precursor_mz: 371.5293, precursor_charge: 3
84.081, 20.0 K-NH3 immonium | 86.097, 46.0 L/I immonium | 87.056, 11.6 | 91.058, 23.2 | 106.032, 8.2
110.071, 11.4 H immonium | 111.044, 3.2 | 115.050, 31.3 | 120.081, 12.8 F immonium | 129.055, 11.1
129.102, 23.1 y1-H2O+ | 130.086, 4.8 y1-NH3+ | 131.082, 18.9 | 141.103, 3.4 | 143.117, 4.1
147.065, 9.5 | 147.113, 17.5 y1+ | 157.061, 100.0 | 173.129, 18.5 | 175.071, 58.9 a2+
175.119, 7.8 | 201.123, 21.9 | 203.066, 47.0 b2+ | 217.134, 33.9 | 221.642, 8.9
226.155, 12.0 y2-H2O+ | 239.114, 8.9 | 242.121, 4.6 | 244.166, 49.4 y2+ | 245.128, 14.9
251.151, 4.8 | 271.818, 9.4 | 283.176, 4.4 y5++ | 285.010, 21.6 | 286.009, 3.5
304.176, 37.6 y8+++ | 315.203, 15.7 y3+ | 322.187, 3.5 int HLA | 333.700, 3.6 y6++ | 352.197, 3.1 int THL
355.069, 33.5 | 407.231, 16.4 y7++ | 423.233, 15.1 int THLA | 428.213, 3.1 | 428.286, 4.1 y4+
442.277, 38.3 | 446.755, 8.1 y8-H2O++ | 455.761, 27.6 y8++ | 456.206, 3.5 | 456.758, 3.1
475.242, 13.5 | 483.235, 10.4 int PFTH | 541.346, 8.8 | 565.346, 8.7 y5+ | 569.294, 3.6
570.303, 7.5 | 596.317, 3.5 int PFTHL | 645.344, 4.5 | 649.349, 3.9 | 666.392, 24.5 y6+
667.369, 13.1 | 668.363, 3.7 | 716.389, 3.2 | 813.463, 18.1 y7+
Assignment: SDPFTHLAPK
ID confidence: 0.99
Formula: C51H77N13O15; Calculated mass: 1111.5662 Da; Matched intensity: 49%; Cleavages seen: 8 of 9; Residues the ladder does not order: S1-D2

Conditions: The sample was obtained from Homo sapiens. The sample: run type: fraction series; strain: Hep3B; material: cells; health: hepatocellular carcinoma; method: Q Exactive, data-dependent LC-MS/MS; fraction: fraction 6. The fragments were produced by HCD.